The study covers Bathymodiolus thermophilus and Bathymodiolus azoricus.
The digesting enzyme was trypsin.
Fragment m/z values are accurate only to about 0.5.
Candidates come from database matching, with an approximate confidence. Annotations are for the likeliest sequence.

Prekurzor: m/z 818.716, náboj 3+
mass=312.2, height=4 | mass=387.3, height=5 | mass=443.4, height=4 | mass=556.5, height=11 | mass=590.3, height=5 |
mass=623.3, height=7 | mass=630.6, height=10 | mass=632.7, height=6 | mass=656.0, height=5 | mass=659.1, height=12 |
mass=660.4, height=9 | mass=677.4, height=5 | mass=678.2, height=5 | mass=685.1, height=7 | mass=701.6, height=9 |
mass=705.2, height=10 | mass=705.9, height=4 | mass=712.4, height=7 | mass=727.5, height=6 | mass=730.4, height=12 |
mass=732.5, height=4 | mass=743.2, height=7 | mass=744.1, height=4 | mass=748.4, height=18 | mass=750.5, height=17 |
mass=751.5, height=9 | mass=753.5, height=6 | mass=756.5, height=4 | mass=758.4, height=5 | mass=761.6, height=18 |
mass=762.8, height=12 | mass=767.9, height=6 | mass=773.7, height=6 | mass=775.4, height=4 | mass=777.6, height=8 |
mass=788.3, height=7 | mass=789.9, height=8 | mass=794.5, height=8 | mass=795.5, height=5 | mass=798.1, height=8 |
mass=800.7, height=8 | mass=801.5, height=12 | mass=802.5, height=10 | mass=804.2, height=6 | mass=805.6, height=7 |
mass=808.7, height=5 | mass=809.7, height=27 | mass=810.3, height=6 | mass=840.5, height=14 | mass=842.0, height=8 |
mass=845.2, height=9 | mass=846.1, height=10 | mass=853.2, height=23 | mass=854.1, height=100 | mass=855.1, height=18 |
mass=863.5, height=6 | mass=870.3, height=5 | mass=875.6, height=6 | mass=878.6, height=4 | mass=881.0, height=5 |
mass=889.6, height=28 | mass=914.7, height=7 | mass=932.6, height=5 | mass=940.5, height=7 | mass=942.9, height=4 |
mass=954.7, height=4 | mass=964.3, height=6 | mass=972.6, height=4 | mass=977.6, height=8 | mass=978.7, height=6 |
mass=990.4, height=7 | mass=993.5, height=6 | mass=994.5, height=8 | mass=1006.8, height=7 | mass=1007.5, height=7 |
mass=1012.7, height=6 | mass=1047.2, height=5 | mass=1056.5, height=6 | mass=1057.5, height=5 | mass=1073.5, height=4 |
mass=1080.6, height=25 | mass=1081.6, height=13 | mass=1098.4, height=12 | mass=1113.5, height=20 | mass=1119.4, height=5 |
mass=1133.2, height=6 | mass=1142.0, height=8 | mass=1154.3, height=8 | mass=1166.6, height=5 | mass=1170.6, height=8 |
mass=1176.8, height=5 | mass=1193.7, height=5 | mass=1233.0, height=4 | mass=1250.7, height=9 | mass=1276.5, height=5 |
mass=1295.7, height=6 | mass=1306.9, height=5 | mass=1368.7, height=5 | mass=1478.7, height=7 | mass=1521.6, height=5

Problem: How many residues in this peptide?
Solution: Residue count: 22.

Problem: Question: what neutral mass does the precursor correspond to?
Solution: 2453.126 Da, obtained as 3 × (m/z − 1.00728).

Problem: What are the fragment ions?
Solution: 750.5 -> y6 | 863.5 -> y7 +I | 977.6 -> y8 +N | 805.6 -> y14++ | 854.1 -> y15++ +P | 889.6 -> y16++ +A | 677.4 -> b6 | 748.4 -> b7 +A | 1276.5 -> b12 | 853.2 -> b16++ | 1098.4 -> b20++ | 732.5 -> y6-H2O | 730.4 -> b7-H2O or b14-H2O++ | 845.2 -> b8 or y15-H2O++ | 751.5 -> y6 isotope | 978.7 -> y8 isotope

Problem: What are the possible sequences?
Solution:
* TAPDYEAPSDNDSNNIYDLVLK, 99%

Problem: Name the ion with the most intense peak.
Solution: The identity of the m/z 854.1 peak is y15++: the last 15 residues (PSDNDSNNIYDLVLK), charge 2+.

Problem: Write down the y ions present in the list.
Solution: y6, y7, y8, y14, y15 and y16.